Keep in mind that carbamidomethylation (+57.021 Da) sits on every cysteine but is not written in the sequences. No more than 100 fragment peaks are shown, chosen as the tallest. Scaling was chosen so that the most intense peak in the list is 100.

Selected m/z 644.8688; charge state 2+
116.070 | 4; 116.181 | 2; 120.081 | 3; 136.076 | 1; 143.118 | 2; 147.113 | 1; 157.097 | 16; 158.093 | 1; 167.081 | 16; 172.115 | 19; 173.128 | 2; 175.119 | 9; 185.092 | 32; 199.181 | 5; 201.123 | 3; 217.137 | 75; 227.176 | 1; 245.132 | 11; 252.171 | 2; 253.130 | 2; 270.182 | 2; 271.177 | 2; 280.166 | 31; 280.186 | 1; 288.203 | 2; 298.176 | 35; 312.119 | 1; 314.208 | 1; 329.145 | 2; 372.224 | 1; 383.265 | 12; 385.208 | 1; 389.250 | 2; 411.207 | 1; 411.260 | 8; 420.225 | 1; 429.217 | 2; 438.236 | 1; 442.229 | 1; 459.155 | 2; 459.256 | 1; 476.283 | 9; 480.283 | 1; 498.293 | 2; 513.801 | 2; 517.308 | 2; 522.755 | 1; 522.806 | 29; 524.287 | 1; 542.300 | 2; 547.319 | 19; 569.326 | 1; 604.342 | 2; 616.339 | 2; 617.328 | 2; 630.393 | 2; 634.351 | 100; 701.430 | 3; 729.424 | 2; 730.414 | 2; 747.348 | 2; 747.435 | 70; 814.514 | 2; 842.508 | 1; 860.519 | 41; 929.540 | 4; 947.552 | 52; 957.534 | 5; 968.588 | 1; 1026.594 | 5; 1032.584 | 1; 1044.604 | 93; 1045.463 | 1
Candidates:
  MIPSLISASTLR	firm, 99%
Chemical formula: C56H101N15O17S | Theoretical neutral mass: 1287.7221 Da | Mass error: +0.8 ppm | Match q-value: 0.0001 | Protein: 3-isopropylmalate dehydrogenase (leuB, A0A857DKW9) | Location: 110-121 | Taxon: Dehalobacter restrictus
Fragment ions: 157.097 [int. PS-CO]; 158.093 [y1-NH3]; 167.081 [int. PS-H2O]; 173.128 [int. SL-CO]; 175.119 [y1]; 185.092 [int. PS]; 199.181 [int. LI-CO]; 201.123 [int. SL]; 217.137 [a2]; 227.176 [int. LI]; 245.132 [b2]; 271.177 [y2-NH3]; 280.166 [int. IPS-H2O]; 288.203 [y2]; 298.176 [int. IPS]; 314.208 [int. SLI]; 372.224 [y3-NH3]; 389.250 [y3]; 411.207 [b4-H2O]; 411.260 [int. IPSL]; 429.217 [b4]; 459.256 [y4-NH3]; 476.283 [y4]; 498.293 [int. PSLIS]; 513.801 [y10-H2O++]; 522.806 [y10++]; 524.287 [b5-H2O]; 542.300 [b5]; 547.319 [y5]; 569.326 [int. PSLISA]; 616.339 [y6-H2O]; 617.328 [y6-NH3]; 634.351 [y6]; 729.424 [y7-H2O]; 730.414 [y7-NH3]; 747.435 [y7]; 842.508 [y8-H2O]; 860.519 [y8]; 929.540 [y9-H2O]; 947.552 [y9]; 1026.594 [y10-H2O]; 1044.604 [y10]
Likely also present: QEAM(ox)LAILTGAR (2+), giving 329.145 [b3]; 517.308 [y5]; 630.393 [y6]; 701.430 [y7]; 814.514 [y8]; 1032.584 [y10]

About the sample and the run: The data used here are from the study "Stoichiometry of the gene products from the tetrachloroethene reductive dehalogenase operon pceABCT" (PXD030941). Sampled organism(s): Dehalobacter restrictus. The peptides result from digestion with trypsin. Data were collected with HCD fragmentation on Orbitrap Exploris 480.